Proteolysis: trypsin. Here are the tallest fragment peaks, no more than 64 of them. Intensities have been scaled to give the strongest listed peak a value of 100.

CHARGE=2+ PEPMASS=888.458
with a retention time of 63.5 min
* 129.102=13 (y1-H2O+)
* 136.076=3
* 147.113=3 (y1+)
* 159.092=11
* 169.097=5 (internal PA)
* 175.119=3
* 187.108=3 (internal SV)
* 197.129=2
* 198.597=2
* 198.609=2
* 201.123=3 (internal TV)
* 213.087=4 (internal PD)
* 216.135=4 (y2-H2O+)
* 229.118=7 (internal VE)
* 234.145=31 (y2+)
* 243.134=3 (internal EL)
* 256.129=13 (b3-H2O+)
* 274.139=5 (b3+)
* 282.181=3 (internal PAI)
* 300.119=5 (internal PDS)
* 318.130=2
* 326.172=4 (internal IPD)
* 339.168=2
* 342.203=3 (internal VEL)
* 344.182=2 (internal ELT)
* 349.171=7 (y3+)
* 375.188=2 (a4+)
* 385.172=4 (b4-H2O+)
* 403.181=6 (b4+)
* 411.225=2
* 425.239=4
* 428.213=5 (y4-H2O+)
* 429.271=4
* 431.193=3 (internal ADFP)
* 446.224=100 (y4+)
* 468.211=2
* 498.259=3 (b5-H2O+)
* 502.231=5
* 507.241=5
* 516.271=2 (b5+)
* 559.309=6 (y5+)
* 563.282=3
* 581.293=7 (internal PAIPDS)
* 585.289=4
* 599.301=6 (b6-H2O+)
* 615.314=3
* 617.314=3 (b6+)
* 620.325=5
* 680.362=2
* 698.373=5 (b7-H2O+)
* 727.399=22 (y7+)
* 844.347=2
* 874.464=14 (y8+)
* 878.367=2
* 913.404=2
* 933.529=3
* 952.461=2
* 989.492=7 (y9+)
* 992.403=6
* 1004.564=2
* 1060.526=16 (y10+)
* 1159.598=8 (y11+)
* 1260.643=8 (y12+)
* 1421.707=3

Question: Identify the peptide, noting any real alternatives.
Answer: {"SSVELTVADFPAIPDSK": "almost certain"}

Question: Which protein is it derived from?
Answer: glutamine--tRNA ligase (A0A5K4FFE7), residues 375 to 391 (other genes whose proteins hold it: 2).

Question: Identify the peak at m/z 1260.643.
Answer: The peak at m/z 1260.643 comes from y12+, that is, the last 12 residues (TVADFPAIPDSK), charge 1+.

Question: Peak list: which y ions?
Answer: y1, y2, y3, y4, y5, y7, y8, y9, y10, y11 and y12.